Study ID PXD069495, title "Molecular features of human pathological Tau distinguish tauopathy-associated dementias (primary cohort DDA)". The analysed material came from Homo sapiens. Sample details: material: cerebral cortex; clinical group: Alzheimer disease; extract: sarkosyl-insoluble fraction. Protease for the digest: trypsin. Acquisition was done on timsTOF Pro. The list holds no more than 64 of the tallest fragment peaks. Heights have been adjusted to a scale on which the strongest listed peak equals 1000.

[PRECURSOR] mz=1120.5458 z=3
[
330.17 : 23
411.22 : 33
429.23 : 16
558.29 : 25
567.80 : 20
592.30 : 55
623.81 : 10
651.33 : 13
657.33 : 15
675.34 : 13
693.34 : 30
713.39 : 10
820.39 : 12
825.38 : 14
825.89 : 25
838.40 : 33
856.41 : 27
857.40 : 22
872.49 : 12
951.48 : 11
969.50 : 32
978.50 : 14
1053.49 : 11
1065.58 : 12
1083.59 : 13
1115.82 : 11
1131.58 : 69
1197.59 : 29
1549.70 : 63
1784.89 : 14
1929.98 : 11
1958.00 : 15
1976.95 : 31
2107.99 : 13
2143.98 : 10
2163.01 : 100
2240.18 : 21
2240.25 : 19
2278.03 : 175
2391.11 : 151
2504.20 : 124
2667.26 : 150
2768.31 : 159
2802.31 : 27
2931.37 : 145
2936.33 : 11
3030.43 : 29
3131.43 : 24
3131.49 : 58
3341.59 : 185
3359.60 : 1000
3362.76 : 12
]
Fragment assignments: 558.29 (y5); 1131.58 (y10); 623.81 (y11++); 1549.70 (y13); 1976.95 (y17); 1053.49 (y18++); 2163.01 (y19); 2278.03 (y20); 2391.11 (y21); 2504.20 (y22); 2667.26 (y23); 2768.31 (y24); 2931.37 (y25); 3030.43 (y26); 3131.49 (y27); 330.17 (b3); 429.23 (b4); 592.30 (b5); 693.34 (b6); 856.41 (b7); 969.50 (b8); 1197.59 (b10); 2802.31 (b24); 411.22 (b4-H2O); 675.34 (b6-H2O); 838.40 (b7-H2O); 951.48 (b8-H2O); 3359.60 (prec)
Candidate sequences:
* VETVYTYLLDGESQLVC[Propionamide]EDPPHELPQEGK: 99%
Mods: propionamide on C17
Chemical formula: C148H227N35O52S
Monoisotopic mass: 3358.5915 Da
Mass error: +7.2 ppm
Cleavages seen: 15 of 28
Source protein: cGMP-dependent 3',5'-cyclic phosphodiesterase (PDE2A, O00408)
Protein positions: 78-106
Neutral mass: 3358.616 Da
Residues the ladder does not order: V1-E2, S13-V16, C17-E18, P20-L24, P25-K29